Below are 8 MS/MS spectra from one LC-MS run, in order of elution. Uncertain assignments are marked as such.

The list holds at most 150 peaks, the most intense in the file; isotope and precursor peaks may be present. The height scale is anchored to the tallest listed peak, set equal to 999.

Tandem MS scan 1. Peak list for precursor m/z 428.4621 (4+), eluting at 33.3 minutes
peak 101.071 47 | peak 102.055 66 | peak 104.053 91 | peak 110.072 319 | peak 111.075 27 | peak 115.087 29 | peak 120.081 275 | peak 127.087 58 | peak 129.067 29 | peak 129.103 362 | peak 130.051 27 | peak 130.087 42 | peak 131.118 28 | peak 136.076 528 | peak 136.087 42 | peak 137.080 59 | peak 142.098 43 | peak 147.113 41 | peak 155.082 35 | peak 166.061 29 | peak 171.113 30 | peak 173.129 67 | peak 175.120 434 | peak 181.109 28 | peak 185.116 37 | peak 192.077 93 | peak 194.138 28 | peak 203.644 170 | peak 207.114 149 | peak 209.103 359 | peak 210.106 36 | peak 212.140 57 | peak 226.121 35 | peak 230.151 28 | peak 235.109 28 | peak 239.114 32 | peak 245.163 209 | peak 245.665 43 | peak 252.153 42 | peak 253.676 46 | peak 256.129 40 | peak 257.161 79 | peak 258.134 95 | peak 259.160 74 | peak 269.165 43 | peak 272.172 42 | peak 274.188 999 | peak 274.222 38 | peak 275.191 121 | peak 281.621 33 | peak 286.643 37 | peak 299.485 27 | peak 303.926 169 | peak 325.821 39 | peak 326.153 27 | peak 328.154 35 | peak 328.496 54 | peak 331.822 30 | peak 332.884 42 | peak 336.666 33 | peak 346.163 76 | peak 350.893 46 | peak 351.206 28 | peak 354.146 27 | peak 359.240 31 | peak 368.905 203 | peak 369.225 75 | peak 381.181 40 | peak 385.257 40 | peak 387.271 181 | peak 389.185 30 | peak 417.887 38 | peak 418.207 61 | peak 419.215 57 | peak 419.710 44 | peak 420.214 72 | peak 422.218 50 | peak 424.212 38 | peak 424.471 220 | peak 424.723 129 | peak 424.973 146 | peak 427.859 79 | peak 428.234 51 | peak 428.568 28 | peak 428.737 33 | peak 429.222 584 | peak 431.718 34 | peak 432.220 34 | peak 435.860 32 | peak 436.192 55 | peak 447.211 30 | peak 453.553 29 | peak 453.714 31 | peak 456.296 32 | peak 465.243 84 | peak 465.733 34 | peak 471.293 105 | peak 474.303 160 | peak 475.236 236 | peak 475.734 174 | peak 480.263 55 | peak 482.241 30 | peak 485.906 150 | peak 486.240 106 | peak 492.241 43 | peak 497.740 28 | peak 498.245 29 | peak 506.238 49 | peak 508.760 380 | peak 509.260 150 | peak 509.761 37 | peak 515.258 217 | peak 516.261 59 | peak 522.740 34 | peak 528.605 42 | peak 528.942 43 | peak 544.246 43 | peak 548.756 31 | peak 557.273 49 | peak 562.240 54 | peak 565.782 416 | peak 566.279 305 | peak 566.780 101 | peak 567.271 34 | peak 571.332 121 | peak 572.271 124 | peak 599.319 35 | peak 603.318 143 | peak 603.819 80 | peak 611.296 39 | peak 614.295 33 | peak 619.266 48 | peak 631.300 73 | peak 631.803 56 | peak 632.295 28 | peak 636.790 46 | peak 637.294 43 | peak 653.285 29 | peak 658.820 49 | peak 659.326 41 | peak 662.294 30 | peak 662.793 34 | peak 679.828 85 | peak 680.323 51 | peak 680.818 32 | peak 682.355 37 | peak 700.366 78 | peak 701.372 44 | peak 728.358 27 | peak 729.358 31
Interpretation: AHHTDKFSSQ(-nh3)DSIVR, 75%
Matched peaks: y1+ (175.120), y2+ (274.188), y3+ (387.271), y3++ (194.138), y4+ (474.303), y6+ (700.366), y11+++ (422.218), b2+ (209.103), b3+ (346.163), b4+ (447.211), b5+ (562.240), b5++ (281.621), b9++ (506.238), b11++ (619.266), b12++ (662.793), y2-NH3+ (257.161), y4-H2O+ (456.296), y6-H2O+ (682.355), b3-H2O+ (328.154), b6-H2O++ (336.666), b8-H2O++ (453.714), a2+ (181.109), a4+ (419.215), precursor-NH3++++ (424.212), internal HTDK (482.241), immonium H (110.072), immonium F (120.081), immonium H M+1 (111.075), b2+ M+1 (210.106), y2+ M+1 (275.191), y6+ M+1 (701.372)

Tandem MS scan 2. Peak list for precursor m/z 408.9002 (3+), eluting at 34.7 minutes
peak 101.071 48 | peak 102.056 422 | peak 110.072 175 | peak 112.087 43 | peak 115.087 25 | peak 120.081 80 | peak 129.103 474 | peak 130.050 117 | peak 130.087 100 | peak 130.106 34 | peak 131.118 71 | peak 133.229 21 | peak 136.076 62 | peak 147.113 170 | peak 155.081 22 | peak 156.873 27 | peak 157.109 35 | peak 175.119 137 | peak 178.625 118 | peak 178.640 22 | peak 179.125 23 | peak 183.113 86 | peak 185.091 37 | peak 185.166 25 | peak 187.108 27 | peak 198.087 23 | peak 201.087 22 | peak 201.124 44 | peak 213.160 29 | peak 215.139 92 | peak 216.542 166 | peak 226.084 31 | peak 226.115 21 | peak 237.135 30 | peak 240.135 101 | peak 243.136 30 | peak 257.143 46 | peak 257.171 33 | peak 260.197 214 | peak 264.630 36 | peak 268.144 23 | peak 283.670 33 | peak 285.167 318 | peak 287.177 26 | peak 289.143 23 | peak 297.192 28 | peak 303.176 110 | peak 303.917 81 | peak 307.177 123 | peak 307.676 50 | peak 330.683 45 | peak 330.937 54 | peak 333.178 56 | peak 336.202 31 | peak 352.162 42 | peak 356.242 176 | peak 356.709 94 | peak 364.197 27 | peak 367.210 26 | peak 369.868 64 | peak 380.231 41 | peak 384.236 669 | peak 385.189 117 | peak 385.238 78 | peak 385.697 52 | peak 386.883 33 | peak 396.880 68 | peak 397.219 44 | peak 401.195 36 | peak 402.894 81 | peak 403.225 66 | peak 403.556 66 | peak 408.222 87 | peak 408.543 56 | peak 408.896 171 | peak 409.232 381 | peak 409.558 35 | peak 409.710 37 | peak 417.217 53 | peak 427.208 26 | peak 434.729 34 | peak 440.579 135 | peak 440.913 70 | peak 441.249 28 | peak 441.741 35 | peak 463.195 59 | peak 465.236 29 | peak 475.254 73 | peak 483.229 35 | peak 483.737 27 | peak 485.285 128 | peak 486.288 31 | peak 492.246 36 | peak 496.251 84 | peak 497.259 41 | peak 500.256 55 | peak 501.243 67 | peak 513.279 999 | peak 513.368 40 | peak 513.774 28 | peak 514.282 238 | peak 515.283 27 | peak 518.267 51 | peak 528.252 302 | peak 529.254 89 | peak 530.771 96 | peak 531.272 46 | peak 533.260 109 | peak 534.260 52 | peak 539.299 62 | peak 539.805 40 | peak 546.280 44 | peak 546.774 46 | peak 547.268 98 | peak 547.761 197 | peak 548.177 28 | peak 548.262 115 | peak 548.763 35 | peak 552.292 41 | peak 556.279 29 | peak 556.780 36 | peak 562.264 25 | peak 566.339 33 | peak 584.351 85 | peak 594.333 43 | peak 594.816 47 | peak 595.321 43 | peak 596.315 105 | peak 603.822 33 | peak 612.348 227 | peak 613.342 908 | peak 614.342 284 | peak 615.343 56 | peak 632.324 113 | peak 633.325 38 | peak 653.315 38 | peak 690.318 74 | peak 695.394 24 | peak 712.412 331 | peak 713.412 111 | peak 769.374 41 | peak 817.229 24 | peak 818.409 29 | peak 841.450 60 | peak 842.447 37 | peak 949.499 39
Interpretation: RQVEVLT(-h2o)NQR, 75%
Matched peaks: y1+ (175.119), y2+ (303.176), y3+ (417.217), y4+ (500.256), y5+ (613.342), y5++ (307.177), y6+ (712.412), y6++ (356.709), y7+ (841.450), b2+ (285.167), b3+ (384.236), b4+ (513.279), b4++ (257.143), b5+ (612.348), y1-H2O+ (157.109), y4-NH3+ (483.229), y5-NH3+ (596.315), b2-NH3+ (268.144), b3-NH3+ (367.210), b4-NH3+ (496.251), b5-H2O+ (594.333), a2+ (257.171), a3+ (356.242), a4+ (485.285), a5+ (584.351), precursor-H2O+++ (402.894), precursor+++ (408.896), internal VL-CO (185.166), internal T(-h2o)N (198.087), internal VL (213.160), immonium Q (101.071), immonium E (102.056), immonium R-NH3 (112.087), y5++ M+1 (307.676), b3+ M+1 (385.238), precursor-H2O+++ M+1 (403.225), precursor-H2O+++ M+2 (403.556), a4+ M+1 (486.288), b4-NH3+ M+1 (497.259), b4+ M+1 (514.282), b4+ M+2 (515.283), y5+ M+1 (614.342), y5+ M+2 (615.343), y6+ M+1 (713.412), y7+ M+1 (842.447)

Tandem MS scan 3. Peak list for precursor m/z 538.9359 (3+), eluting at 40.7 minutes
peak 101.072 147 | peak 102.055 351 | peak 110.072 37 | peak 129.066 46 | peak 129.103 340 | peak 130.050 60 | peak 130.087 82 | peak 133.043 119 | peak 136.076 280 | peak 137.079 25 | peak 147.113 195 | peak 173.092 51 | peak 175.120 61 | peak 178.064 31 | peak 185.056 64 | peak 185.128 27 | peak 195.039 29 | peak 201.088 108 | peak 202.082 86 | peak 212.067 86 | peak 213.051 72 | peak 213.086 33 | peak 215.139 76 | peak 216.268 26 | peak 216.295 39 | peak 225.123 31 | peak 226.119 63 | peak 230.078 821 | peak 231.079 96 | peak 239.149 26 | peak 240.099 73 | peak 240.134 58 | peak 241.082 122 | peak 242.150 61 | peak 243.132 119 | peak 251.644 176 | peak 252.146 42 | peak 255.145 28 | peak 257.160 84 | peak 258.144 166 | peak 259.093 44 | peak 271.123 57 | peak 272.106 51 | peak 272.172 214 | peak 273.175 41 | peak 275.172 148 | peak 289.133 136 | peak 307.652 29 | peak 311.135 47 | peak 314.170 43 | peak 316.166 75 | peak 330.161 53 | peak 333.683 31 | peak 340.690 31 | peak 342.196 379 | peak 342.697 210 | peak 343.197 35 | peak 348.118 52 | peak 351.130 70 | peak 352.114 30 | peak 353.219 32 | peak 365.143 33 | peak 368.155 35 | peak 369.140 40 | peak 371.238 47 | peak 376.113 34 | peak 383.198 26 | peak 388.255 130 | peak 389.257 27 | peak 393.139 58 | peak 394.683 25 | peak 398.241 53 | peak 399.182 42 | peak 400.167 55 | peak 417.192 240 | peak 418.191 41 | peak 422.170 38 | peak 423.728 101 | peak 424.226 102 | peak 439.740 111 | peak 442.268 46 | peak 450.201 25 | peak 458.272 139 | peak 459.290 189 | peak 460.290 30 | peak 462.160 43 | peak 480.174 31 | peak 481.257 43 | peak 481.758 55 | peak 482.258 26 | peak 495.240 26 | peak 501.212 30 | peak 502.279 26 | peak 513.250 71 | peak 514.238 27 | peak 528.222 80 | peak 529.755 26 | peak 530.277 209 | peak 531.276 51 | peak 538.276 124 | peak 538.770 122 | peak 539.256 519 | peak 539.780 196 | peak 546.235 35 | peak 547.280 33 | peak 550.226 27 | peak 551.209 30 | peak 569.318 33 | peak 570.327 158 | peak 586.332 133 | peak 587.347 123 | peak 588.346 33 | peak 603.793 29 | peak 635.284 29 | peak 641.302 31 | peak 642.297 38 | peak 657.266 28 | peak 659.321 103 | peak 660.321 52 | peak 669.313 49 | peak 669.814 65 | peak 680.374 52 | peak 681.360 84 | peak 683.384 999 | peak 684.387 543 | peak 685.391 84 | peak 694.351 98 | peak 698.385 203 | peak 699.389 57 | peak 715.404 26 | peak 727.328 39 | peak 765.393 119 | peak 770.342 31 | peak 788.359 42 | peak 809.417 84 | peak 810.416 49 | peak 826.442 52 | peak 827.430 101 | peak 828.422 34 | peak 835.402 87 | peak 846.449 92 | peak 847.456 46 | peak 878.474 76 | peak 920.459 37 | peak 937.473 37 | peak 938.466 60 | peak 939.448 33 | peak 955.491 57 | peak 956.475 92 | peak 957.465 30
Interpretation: C(cam)KQLEEEQ(-nh3)QALQK, 35%
Matched peaks: y1+ (147.113), y2+ (275.172), y3+ (388.255), y4+ (459.290), y5+ (587.347), y6+ (698.385), y7+ (827.430), y8+ (956.475), b2+ (289.133), b3+ (417.192), b4+ (530.277), b5+ (659.321), b5++ (330.161), b6+ (788.359), b6++ (394.683), y1-H2O+ (129.103), y1-NH3+ (130.087), y2-H2O+ (257.160), y2-NH3+ (258.144), y4-NH3+ (442.268), y5-NH3+ (570.327), y6-NH3+ (681.360), y7-H2O+ (809.417), y8-H2O+ (938.466), y8-NH3+ (939.448), b2-H2O+ (271.123), b2-NH3+ (272.106), b3-H2O+ (399.182), b3-NH3+ (400.167), b4-NH3+ (513.250), b5-H2O+ (641.302), b5-NH3+ (642.297), b6-H2O+ (770.342), b7-H2O++ (450.201), a1+ (133.043), a4+ (502.279), internal Q(-nh3)QA (311.135), internal EQ(-nh3)Q-H2O (351.130), internal EQ(-nh3)Q (369.140), immonium Q (101.072), immonium E (102.055), y3+ M+1 (389.257), y4+ M+1 (460.290), b4+ M+1 (531.276), y5+ M+1 (588.346), b5+ M+1 (660.321), y6+ M+1 (699.389), y7-H2O+ M+1 (810.416)

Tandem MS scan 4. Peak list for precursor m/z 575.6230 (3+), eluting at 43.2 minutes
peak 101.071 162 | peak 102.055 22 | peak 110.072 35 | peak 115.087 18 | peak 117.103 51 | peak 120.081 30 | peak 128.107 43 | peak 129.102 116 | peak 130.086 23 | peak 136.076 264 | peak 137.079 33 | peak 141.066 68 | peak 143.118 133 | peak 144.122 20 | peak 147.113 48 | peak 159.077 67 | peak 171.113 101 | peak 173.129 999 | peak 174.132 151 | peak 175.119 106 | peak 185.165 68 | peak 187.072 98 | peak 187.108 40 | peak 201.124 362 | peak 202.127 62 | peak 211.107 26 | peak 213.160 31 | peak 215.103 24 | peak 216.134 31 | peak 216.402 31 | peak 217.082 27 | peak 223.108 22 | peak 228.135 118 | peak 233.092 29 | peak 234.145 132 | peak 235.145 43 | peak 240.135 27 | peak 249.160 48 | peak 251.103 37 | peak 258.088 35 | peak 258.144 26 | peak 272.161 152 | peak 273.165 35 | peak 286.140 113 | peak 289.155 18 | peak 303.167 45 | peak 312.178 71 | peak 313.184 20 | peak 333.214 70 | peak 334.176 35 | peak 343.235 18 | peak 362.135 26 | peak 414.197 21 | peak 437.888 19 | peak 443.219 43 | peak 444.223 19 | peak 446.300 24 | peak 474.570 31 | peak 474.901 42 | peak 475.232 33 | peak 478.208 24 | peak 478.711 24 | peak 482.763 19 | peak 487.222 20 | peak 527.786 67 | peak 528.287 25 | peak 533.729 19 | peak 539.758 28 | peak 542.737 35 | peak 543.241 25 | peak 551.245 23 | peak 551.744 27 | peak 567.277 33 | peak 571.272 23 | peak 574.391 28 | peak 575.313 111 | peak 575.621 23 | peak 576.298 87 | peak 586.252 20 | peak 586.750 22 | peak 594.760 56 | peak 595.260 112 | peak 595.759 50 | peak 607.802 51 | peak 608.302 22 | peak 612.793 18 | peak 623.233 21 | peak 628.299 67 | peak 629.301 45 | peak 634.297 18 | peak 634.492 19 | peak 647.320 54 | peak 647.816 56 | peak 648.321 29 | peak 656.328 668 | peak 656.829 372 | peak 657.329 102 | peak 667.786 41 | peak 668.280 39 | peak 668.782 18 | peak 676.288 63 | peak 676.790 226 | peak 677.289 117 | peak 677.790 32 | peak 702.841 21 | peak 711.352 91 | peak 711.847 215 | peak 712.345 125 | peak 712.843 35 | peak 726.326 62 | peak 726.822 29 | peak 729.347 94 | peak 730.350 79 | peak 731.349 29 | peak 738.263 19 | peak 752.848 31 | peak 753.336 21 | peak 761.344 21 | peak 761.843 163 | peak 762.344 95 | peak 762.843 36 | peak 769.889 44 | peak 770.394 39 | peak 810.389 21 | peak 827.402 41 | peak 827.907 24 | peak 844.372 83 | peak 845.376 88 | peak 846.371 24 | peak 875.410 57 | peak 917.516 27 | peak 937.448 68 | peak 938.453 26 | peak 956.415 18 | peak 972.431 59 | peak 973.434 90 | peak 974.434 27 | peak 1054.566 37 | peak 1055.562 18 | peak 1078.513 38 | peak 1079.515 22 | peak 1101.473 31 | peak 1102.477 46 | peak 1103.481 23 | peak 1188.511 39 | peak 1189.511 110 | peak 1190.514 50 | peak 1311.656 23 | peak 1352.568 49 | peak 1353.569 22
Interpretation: ADVQPC(cam)HNNDKIVSK, 90%
Error: +9.3 ppm
Matched peaks: y1+ (147.113), y2+ (234.145), y3+ (333.214), y4+ (446.300), y9+ (1054.566), y9++ (527.786), y10++ (607.802), y11+ (1311.656), y11++ (656.328), y13++ (769.889), y14++ (827.402), b2+ (187.072), b3+ (286.140), b4+ (414.197), y1-H2O+ (129.102), y1-NH3+ (130.086), y2-H2O+ (216.134), y11-H2O++ (647.320), y11-NH3++ (647.816), y12-H2O++ (711.352), y12-NH3++ (711.847), a2+ (159.077), a3+ (258.144), precursor+++ (575.621), internal PC(cam)HNN (623.233), internal PC(cam)HNND (738.263), immonium Q (101.071), immonium H (110.072), y9++ M+1 (528.287), y10++ M+1 (608.302), y11-NH3++ M+1 (648.321), y11++ M+1 (656.829), y11++ M+2 (657.329), y12-NH3++ M+1 (712.345), y12-NH3++ M+2 (712.843), y13++ M+1 (770.394), y14++ M+1 (827.907), y9+ M+1 (1055.562)

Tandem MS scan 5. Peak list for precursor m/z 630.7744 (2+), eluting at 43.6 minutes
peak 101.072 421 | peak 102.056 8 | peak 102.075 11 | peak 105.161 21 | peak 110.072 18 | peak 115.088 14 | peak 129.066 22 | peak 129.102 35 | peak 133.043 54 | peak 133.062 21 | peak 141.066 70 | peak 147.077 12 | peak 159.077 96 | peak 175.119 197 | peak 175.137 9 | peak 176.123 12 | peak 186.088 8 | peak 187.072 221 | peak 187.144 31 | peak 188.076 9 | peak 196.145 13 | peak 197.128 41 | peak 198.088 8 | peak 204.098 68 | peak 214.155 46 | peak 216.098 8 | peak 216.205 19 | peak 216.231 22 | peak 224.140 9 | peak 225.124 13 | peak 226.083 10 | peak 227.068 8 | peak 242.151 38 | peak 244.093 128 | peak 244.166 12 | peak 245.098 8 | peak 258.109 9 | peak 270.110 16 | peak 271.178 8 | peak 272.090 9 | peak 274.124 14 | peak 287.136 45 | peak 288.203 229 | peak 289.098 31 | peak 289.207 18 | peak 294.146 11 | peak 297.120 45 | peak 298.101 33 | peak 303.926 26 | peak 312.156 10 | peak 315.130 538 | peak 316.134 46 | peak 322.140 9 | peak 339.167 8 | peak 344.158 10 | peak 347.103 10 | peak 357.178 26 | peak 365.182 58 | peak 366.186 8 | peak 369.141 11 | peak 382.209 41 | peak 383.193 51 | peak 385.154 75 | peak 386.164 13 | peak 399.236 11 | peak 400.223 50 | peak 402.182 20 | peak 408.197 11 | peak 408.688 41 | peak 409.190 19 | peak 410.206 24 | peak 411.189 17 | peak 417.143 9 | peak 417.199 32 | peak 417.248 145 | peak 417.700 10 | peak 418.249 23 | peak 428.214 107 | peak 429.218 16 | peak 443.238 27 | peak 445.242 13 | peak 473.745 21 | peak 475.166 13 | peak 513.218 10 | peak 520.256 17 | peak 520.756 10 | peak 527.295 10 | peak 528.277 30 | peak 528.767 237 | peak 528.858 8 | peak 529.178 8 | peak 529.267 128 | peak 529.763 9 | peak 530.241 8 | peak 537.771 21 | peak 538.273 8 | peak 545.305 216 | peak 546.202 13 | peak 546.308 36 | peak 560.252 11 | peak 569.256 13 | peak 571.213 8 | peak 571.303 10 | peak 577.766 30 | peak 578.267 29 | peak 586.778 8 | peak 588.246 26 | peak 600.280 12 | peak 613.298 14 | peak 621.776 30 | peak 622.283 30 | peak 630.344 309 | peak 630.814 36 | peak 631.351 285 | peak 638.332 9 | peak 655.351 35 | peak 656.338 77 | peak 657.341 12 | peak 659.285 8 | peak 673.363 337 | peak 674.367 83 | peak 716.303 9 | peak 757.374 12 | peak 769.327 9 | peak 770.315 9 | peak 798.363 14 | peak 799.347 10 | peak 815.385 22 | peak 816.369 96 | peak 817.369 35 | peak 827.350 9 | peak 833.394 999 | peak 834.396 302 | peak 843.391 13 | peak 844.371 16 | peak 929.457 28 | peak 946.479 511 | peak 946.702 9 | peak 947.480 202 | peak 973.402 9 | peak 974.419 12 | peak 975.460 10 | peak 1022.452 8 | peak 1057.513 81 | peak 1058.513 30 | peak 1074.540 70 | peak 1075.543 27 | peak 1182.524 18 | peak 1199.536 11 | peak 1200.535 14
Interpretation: no reliable match

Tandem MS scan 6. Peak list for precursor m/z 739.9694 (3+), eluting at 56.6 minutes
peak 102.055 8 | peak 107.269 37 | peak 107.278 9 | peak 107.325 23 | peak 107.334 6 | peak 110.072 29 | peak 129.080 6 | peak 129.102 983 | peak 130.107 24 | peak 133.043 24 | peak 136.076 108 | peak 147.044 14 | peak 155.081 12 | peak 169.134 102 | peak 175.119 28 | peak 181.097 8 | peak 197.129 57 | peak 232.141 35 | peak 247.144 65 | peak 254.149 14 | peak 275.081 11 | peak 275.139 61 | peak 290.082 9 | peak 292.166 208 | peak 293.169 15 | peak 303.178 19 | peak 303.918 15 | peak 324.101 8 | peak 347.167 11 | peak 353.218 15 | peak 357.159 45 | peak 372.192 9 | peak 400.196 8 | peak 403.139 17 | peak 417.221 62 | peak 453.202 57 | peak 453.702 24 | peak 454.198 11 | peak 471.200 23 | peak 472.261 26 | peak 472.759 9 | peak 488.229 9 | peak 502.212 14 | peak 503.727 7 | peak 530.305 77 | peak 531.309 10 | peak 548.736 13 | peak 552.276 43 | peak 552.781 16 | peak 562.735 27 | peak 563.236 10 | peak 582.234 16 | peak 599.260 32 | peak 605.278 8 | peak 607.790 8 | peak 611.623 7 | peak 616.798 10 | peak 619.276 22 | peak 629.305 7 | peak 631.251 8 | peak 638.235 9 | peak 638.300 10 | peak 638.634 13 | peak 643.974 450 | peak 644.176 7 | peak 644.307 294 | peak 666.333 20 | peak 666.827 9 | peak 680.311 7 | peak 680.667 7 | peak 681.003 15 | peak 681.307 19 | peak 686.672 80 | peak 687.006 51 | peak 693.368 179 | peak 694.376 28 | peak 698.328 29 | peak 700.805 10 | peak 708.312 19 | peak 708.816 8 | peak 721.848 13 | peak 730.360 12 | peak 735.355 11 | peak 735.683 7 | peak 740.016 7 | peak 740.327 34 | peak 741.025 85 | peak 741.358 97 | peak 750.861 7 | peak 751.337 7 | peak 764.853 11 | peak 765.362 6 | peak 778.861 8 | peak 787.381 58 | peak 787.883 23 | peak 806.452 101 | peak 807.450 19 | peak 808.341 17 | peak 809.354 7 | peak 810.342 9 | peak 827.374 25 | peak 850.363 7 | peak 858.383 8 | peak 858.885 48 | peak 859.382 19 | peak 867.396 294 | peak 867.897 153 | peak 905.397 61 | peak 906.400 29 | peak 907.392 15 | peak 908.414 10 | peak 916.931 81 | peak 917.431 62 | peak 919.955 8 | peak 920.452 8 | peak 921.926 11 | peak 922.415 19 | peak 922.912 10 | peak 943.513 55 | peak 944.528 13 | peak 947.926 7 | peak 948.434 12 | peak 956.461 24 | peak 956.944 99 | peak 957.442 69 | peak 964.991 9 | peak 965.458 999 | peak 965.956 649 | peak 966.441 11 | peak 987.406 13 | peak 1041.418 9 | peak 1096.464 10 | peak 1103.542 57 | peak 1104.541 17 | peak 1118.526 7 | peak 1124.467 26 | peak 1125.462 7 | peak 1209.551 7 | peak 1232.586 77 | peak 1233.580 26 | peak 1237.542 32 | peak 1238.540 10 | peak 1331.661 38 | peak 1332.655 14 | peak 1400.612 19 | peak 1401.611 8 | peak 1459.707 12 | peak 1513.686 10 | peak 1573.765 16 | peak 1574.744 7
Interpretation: YC(cam)KDINEC(cam)ETPGIC(cam)MN(deam)GR, 45%
Matched peaks: y1+ (175.119), y2+ (232.141), y3+ (347.167), y5+ (638.235), y7+ (808.341), y8+ (905.397), y8++ (453.202), y9++ (503.727), b2+ (324.101), b5+ (680.311), immonium E (102.055), immonium C(cam) (133.043), immonium Y (136.076), y8++ M+1 (453.702), y8+ M+1 (906.400)

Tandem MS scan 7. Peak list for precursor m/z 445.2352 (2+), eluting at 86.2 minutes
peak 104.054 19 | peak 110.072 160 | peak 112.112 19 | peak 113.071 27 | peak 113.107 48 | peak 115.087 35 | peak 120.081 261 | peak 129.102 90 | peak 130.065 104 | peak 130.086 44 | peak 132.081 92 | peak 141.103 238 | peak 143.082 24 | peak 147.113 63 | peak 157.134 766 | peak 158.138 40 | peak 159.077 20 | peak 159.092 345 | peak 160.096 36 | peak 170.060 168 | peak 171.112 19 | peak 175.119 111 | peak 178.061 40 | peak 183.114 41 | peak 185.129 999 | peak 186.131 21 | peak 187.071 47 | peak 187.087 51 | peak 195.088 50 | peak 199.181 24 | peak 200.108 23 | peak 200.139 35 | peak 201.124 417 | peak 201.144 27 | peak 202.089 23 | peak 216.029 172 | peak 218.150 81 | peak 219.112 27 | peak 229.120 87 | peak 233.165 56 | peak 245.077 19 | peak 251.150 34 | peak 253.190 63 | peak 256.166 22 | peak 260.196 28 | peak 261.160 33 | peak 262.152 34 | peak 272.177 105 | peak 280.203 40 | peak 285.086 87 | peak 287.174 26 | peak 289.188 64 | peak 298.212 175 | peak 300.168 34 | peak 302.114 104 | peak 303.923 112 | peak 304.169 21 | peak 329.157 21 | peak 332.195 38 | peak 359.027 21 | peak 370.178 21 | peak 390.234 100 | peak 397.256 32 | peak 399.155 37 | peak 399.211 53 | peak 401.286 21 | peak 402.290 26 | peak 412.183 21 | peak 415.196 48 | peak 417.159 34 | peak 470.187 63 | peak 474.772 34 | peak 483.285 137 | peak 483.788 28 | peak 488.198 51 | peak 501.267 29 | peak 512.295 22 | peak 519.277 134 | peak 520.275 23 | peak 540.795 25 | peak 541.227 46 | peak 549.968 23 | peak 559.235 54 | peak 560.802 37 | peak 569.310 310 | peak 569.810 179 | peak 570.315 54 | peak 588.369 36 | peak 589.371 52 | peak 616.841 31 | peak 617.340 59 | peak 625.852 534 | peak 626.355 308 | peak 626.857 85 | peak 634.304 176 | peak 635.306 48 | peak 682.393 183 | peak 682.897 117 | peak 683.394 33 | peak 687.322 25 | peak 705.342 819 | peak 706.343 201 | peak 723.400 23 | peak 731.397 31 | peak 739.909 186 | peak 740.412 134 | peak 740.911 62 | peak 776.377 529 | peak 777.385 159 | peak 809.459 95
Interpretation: LAADETAAK, 99%
Error: +0.7 ppm
Matched peaks: y1+ (147.113), y2+ (218.150), y3+ (289.188), y4+ (390.234), y5+ (519.277), y6+ (634.304), y7+ (705.342), y8+ (776.377), b2+ (185.129), b3+ (256.166), y1-H2O+ (129.102), y1-NH3+ (130.086), y2-H2O+ (200.139), y2-NH3+ (201.124), y5-H2O+ (501.267), a2+ (157.134), internal AA-CO (115.087), internal AA (143.082), internal AD-CO (159.077), internal AD (187.071), internal DE (245.077), internal ADET (417.159), a2+ M+1 (158.138), b2+ M+1 (186.131), y6+ M+1 (635.306), y7+ M+1 (706.343), y8+ M+1 (777.385)

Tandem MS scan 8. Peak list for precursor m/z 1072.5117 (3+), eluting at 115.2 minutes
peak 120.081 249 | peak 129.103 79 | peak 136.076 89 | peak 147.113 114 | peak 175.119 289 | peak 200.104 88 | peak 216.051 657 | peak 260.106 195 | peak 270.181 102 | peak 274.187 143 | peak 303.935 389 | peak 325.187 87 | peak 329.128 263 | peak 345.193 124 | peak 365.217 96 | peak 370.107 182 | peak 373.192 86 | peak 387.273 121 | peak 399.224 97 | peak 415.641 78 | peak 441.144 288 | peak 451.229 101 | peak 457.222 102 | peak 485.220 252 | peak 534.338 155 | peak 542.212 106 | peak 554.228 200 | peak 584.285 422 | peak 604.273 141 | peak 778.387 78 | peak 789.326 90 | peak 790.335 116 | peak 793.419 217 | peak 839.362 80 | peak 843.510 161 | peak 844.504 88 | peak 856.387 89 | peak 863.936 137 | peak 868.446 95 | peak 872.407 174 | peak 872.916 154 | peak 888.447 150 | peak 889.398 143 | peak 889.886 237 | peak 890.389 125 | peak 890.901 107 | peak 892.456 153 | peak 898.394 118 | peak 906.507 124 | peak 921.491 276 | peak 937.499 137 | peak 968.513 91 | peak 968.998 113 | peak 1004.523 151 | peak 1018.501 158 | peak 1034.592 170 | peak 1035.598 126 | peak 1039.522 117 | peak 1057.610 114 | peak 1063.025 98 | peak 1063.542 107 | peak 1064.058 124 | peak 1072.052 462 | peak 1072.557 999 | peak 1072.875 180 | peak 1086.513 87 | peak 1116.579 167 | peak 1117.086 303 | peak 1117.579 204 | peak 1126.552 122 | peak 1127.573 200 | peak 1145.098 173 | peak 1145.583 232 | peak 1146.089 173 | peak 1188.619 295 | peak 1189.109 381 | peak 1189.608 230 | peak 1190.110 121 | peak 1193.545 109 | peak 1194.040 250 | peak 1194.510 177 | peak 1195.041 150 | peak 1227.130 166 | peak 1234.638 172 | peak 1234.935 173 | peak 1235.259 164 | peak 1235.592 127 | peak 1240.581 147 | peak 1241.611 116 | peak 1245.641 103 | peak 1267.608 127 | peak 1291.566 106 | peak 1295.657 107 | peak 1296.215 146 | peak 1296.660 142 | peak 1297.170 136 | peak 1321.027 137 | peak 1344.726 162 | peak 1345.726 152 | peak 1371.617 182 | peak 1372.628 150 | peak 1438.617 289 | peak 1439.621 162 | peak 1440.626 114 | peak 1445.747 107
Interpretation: RTNPFGETEDGSFPEAEDSLLQQMFIVR picked at isotope +2, 90%
Matched peaks: y1+ (175.119), y2+ (274.187), y3+ (387.273), y4+ (534.338), y7+ (921.491), y8+ (1034.592), y15++ (888.447), b12+ (1291.566), b13+ (1438.617), immonium F (120.081), y8+ M+1 (1035.598), b13+ M+1 (1439.621), b13+ M+2 (1440.626)

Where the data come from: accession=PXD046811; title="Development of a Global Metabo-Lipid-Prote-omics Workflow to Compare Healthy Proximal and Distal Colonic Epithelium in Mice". Taxonomy: Mus musculus. The sample: genotype: wild type; health: healthy. Digestion protease: trypsin. Mass spectrometer: Q Exactive HF-X. Fragmentation method: HCD.